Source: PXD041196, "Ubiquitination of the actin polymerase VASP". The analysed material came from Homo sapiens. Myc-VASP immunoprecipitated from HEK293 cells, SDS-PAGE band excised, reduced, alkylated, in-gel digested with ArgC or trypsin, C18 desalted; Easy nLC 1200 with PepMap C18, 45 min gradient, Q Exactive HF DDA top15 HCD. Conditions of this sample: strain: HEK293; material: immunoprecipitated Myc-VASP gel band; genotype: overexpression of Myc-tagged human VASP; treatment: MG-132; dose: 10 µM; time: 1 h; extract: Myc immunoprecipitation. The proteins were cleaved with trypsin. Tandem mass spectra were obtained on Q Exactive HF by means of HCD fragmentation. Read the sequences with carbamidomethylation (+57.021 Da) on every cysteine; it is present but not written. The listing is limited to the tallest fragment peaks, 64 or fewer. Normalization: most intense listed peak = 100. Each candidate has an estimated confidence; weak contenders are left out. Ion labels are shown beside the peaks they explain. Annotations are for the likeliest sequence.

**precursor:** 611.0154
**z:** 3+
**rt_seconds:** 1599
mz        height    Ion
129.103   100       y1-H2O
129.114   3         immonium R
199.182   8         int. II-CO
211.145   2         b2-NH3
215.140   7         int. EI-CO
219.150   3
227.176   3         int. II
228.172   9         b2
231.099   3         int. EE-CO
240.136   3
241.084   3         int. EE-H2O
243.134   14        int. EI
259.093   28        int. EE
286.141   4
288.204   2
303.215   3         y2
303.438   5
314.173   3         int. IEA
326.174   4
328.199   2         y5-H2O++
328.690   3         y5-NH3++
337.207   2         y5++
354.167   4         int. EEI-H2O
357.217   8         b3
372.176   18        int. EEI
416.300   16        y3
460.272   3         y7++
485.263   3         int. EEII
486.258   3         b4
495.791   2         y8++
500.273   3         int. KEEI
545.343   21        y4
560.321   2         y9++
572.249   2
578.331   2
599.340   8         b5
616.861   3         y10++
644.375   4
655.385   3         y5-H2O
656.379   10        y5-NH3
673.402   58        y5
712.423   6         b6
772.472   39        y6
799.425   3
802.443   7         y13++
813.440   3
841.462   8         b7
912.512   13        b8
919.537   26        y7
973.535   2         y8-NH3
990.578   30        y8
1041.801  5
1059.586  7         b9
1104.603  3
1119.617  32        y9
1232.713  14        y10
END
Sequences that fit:
* VKEEIIEAFVQELRK (prob. 0.98)
Elemental formula: C83H139N21O25
Monoisotopic mass: 1830.0251 Da
Backbone bonds with an ion: 12 of 14
Residues the ladder does not order: V1-K2, R14-K15